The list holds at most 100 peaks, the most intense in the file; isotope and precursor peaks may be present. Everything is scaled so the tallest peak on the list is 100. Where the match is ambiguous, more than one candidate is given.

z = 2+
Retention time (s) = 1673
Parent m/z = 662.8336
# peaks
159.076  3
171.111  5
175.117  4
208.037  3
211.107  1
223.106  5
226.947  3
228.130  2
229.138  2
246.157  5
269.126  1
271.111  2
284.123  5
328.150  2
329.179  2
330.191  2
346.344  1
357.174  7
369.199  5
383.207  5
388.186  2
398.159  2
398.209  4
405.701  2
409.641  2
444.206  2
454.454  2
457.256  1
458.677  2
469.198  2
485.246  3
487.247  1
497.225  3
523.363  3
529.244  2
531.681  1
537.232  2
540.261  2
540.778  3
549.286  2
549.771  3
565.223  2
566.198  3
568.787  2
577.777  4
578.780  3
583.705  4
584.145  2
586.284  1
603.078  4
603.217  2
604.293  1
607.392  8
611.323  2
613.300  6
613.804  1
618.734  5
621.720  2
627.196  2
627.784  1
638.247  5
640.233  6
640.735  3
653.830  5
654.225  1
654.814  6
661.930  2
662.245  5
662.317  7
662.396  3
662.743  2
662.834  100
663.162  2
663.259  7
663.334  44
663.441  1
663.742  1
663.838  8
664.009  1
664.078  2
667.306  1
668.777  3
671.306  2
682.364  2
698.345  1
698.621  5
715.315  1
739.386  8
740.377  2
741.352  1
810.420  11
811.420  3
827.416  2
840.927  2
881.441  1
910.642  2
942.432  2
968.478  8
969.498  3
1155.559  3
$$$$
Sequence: VAGESAAGALDHAR
Confidence: almost certain
PTMs: none
Molecular formula: C54H89N19O20
Error: -0.4 ppm
Explained intensity: 57%
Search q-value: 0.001
Species: Haloferax mediterranei
Neutral mass: 1323.653 Da
Termini: one end was not made by the enzyme
Residues the ladder does not order: none
Explained peaks: {"171.111": "b2", "175.117": "y1", "228.130": "b3", "246.157": "y2", "329.179": "a4", "357.174": "b4", "383.207": "y3", "444.206": "b5", "497.225": "b6-H2O", "540.261": "b12(2+)", "568.787": "y12-H2O(2+)", "577.777": "y12(2+)", "586.284": "b7", "604.293": "y13-H2O(2+)", "611.323": "y5", "613.300": "y13(2+)", "613.804": "y13(2+) M+1", "653.830": "parent-H2O(2+)", "662.834": "parent(2+)", "663.334": "parent(2+) M+1", "663.838": "parent(2+) M+2", "682.364": "y6", "739.386": "y7", "810.420": "y8", "811.420": "y8 M+1", "827.416": "b10", "881.441": "y9", "942.432": "b11", "968.478": "y10"}

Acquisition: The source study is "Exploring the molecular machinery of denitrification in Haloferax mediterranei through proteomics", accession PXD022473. Source organism: Haloferax mediterranei ATCC 33500. Sample conditions: strain: R-4 (ATCC 33500); material: membrane fraction (detergent micelles); genotype: wild type; treatment: anaerobic with 50 mM nitrate (denitrifying); time: 6 days anaerobic incubation; medium: 20% salt water with 0.5% yeast extract; extract: Triton X-100 solubilised membrane proteins; method: reversed-phase peptide LC, positive ESI QTOF, Auto MS/MS. Enzyme used for proteolysis: trypsin. Tandem mass spectra were obtained by CID.